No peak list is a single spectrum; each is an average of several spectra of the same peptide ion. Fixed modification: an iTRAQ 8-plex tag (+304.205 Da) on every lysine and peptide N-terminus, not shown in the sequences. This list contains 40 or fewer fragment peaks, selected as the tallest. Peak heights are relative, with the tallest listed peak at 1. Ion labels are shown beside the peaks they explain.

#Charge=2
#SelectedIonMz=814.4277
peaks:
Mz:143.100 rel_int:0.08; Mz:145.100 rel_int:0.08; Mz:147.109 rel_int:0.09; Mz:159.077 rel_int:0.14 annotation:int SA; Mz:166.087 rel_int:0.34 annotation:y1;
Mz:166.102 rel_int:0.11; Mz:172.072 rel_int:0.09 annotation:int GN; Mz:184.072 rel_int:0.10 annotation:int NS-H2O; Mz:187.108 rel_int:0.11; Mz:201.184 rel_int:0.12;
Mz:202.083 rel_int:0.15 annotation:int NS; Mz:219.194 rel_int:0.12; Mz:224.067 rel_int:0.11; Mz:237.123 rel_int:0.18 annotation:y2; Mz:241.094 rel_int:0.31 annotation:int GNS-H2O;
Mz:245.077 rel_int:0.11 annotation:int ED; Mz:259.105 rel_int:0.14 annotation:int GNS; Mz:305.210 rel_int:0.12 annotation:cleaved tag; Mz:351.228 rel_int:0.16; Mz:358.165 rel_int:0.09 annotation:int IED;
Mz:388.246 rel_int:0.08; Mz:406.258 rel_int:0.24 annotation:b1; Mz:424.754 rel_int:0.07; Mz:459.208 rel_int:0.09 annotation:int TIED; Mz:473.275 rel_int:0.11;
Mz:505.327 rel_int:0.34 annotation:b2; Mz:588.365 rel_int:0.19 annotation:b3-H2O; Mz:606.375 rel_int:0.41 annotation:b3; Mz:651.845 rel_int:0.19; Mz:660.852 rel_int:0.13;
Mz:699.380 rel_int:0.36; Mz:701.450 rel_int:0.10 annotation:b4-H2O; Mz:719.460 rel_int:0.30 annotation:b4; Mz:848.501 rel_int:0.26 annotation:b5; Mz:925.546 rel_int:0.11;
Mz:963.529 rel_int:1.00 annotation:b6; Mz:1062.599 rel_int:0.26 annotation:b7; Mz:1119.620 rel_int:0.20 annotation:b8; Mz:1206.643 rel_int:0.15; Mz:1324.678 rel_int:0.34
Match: TVTIEDVGNSAAF [confident]
Mods: only the fixed ones
Formula: C64[13C]7H114N17[15N]O25
Theoretical neutral mass: 1626.8408 Da
Cleavages seen: 10 of 12

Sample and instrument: Biological source: Escherichia coli. Tandem mass spectra were obtained by HCD.